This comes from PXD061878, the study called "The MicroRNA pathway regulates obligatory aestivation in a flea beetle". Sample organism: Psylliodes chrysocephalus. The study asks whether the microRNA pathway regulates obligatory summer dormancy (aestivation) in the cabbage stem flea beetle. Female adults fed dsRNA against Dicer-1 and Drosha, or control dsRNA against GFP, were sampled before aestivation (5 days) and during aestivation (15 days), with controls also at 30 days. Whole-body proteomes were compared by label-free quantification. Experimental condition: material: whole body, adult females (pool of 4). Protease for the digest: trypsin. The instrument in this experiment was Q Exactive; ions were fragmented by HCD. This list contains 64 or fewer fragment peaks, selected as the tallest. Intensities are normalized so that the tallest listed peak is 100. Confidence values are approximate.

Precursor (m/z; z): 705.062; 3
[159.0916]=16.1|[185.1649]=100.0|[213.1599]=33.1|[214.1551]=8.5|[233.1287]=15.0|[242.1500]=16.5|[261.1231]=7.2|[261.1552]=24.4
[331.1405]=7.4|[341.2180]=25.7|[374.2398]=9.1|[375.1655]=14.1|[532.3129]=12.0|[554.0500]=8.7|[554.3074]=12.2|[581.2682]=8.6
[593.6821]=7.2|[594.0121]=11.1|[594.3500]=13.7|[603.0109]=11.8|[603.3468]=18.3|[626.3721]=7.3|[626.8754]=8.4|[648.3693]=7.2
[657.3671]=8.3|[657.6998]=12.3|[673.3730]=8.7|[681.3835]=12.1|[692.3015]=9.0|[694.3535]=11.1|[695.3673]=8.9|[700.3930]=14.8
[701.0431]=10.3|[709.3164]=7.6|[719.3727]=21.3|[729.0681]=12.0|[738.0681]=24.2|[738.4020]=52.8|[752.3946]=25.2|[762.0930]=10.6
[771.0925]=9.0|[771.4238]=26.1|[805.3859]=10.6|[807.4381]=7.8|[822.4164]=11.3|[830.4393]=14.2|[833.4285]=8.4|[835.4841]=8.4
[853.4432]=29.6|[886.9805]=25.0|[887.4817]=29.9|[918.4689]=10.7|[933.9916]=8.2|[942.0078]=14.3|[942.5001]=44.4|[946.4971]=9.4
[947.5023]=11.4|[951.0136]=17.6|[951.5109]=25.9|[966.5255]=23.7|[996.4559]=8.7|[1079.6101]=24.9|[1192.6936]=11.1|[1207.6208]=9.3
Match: VIQIENSHIILTGYSALNK (0.99)
Mods: none | Theoretical neutral mass: 2112.1579 Da | Intensity explained: 50% | Backbone bonds with an ion: 12 of 18 | Source protein: Acetyl-CoA carboxylase (PSYICH_LOCUS350, A0A9P0CJ11) | Precursor neutral mass: 2112.164 Da | Stretches of unproven order: V1-I2, E5-H8, S15-A16, N18-K19
Peak annotations: 185.1649 = a2; 213.1599 = b2; 214.1551 = internal-IQ-CO; 242.1500 = internal-IQ; 261.1552 = y2; 341.2180 = b3; 374.2398 = y3; 532.3129 = y5; 695.3673 = y6; 752.3946 = y7; 830.4393 = y15 2+; 853.4432 = y8; 886.9805 = y16 2+; 887.4817 = y16 2+ isotope; 942.0078 = y17-H2O 2+; 942.5001 = y17-NH3 2+; 951.0136 = y17 2+; 951.5109 = y17 2+ isotope; 966.5255 = y9; 1079.6101 = y10; 1192.6936 = y11